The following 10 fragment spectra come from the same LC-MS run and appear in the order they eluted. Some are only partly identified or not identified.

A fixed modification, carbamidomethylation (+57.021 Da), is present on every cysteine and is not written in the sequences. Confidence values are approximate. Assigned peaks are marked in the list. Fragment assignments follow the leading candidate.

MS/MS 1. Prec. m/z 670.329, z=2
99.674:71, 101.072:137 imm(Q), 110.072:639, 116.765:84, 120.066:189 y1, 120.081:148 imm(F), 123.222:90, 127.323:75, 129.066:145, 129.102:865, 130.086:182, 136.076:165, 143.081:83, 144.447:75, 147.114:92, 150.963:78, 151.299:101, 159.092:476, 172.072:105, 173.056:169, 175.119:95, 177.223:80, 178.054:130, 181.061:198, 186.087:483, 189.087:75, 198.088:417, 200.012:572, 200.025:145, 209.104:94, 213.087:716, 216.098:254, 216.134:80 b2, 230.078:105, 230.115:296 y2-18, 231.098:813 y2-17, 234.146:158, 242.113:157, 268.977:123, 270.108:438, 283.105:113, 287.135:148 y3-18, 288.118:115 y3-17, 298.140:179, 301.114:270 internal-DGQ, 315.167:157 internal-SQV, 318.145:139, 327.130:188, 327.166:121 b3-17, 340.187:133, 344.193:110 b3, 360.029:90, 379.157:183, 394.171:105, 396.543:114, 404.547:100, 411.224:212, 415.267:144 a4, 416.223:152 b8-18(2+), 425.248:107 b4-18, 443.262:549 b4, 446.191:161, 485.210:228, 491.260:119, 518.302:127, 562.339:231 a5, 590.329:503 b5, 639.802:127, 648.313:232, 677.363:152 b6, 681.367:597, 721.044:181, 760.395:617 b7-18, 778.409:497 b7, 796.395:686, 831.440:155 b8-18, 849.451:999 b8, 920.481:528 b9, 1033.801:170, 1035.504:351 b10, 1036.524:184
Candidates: {"KSQVFSTAADGQT": "high, 99%"}

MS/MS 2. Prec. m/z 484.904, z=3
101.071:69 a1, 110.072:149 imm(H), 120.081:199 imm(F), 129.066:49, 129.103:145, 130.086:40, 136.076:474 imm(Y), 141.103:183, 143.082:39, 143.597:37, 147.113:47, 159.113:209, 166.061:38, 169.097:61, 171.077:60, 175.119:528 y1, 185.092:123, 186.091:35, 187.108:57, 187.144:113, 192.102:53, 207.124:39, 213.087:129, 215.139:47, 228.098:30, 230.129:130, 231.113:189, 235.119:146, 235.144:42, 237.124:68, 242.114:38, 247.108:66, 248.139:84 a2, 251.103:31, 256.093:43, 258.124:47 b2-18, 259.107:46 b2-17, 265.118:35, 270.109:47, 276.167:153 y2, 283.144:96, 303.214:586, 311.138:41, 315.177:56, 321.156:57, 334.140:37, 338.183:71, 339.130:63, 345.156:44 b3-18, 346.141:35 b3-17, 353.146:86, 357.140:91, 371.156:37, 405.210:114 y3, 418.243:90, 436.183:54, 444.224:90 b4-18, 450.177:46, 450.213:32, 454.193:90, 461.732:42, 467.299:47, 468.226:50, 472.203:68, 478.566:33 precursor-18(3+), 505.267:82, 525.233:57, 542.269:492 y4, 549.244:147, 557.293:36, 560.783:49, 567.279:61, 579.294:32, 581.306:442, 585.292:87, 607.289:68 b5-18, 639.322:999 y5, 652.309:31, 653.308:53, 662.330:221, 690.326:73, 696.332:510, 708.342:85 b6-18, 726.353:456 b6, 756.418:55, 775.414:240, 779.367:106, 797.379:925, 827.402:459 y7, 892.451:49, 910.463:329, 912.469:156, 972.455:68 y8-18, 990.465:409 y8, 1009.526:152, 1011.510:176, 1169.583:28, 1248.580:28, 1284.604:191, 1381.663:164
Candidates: {"QFSVYTSPHETR with an M+1 precursor": "high, 99%"}

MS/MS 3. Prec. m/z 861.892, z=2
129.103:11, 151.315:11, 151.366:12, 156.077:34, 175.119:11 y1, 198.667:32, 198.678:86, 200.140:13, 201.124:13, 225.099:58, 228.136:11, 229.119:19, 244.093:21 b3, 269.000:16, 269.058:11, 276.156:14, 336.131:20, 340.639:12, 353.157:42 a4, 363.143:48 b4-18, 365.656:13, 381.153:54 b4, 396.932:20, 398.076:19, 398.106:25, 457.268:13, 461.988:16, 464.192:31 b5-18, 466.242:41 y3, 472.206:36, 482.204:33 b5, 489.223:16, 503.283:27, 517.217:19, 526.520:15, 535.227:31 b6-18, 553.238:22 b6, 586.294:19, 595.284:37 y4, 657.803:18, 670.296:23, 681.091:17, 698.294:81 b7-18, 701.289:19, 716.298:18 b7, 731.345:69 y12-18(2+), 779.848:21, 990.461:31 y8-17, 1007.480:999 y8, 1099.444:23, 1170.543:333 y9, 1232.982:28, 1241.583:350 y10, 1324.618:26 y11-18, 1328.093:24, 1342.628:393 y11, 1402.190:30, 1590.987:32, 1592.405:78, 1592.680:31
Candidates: {"GAN(deam)HTAYPVSEEYQR": "fairly high, 95%"}

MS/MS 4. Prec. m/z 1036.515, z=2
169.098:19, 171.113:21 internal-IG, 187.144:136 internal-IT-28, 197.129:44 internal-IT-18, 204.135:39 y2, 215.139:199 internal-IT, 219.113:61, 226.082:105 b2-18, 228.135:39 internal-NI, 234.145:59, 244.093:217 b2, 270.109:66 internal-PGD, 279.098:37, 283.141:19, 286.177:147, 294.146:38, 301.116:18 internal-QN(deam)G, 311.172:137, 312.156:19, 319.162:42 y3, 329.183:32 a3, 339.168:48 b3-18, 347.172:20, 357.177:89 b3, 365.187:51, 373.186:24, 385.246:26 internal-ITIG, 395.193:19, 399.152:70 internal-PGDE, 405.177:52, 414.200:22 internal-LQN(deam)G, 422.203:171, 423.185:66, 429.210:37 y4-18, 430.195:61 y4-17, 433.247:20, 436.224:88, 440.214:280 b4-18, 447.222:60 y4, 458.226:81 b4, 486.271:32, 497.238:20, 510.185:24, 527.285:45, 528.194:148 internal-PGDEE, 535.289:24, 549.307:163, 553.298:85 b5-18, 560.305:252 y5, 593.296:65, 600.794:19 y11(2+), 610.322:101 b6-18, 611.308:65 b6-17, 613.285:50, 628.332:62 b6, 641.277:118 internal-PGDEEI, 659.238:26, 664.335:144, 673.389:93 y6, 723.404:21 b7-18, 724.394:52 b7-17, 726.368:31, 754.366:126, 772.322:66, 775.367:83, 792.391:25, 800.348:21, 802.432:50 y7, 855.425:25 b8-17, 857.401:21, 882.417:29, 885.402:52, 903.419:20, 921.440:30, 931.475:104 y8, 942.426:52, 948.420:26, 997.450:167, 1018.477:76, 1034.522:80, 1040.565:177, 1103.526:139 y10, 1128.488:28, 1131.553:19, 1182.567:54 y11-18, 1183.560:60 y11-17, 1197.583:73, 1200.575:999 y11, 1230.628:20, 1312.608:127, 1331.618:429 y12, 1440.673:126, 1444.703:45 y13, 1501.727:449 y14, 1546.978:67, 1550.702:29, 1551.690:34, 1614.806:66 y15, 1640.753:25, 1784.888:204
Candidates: {"ENITIGIMPGDEEILQN(deam)GK": "high, 98%"}

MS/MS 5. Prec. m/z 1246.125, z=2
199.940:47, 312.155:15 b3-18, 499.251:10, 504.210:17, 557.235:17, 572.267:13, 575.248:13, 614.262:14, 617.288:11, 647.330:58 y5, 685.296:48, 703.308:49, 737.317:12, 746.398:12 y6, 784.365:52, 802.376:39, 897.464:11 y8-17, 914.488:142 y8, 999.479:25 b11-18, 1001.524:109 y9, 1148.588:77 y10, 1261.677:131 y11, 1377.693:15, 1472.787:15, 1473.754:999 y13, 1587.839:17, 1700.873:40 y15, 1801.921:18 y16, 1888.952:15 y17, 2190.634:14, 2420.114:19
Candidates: {"EVTAGSGSTNIPDLFSPAVAQCIR with an M+1 precursor": "fairly high, 90%"}

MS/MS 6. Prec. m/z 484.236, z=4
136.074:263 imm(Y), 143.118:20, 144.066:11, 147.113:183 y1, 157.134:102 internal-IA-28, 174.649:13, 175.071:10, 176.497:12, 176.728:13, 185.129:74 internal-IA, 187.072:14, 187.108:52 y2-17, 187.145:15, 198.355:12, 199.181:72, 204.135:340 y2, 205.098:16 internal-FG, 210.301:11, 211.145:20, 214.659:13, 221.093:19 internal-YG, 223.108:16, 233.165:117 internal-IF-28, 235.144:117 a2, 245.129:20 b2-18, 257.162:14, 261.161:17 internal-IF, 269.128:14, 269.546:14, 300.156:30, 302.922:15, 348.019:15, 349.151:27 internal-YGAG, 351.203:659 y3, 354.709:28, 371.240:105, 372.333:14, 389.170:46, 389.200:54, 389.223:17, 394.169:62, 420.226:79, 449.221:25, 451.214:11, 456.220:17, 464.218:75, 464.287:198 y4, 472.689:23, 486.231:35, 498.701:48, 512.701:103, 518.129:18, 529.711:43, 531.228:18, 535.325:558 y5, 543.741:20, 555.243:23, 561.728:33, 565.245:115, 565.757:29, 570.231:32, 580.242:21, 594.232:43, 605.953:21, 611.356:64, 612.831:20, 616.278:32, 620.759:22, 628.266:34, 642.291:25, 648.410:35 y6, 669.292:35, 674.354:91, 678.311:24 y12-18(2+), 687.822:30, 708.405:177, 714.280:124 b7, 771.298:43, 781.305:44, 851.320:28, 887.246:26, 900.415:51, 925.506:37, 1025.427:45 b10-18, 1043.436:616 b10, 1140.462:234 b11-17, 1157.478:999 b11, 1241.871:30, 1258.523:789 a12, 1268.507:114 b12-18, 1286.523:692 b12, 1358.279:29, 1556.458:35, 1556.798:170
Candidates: {"VYGAGIDTLDNEIAIFGK + a calcium ion in place of two protons (+37.947 Da) (site open)": "fairly high, 90%"}

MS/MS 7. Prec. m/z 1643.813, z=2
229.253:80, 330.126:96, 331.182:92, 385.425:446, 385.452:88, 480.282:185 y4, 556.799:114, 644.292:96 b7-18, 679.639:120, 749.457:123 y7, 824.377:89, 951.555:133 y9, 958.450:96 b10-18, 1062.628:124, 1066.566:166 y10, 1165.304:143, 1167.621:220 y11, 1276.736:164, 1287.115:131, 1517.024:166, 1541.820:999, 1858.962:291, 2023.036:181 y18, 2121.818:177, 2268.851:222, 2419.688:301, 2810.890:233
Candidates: {"SSVTGETVQSATDYPFTFTVTDTTGLVGIYK with an M+1 precursor": "low, 60%"}

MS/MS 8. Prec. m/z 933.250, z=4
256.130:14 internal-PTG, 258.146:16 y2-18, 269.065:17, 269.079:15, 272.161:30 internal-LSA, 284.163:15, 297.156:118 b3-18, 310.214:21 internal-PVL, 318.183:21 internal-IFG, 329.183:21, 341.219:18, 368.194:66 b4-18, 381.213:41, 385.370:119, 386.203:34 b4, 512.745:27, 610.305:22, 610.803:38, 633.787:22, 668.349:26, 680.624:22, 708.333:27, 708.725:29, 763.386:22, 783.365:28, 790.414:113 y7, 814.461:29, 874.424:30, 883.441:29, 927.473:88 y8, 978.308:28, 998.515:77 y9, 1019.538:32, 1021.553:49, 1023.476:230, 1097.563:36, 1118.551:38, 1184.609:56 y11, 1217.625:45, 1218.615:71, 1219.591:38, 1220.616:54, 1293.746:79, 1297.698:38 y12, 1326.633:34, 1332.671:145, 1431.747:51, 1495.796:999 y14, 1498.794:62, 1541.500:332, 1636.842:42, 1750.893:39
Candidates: {"NLSAIFGVPTGLSDHSLDPVLVPTLSVAHGACIIEK with an M+2 precursor": "fairly high, 90%"}

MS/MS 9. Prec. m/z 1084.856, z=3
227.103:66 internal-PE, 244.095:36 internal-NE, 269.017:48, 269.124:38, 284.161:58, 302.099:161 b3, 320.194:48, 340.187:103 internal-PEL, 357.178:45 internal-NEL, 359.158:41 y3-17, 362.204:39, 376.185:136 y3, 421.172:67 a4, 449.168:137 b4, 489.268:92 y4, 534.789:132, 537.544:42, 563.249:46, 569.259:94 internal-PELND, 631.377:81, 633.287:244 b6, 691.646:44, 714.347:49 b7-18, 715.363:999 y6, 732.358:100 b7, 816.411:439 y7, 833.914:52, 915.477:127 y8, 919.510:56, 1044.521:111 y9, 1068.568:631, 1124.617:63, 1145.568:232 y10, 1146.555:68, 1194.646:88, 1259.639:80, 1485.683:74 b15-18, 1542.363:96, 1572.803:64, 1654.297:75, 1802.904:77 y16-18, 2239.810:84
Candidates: {"N(deam)ADFIAVGEDIANTAFTNELTEVTPELNDK": "fairly high, 90%"}

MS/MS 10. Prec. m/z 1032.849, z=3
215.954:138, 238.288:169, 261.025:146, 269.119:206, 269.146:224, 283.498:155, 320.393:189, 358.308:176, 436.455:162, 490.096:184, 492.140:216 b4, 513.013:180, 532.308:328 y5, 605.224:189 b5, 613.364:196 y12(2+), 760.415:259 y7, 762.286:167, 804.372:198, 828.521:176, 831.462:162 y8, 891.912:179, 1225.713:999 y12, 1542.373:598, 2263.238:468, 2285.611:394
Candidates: {"TCDDIPYGGGAGMLM(ox)LAEPLALALDSVQAK with an M+3 precursor": "very low, 35%", "TCDDIPYGGGAGM(ox)LMLAEPLALALDSVQAK with an M+3 precursor": "very low, 25%"}
These differ only in where the modification sits.

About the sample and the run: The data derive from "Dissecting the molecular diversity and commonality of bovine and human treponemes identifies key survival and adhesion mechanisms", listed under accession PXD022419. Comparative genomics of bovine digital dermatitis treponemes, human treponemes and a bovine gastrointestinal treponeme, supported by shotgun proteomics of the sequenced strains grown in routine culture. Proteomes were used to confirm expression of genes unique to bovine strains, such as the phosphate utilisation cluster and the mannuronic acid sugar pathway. Experimental condition: organism: Treponema phagedenis; material: cell pellet. Digestion: trypsin. Data acquired on Q Exactive.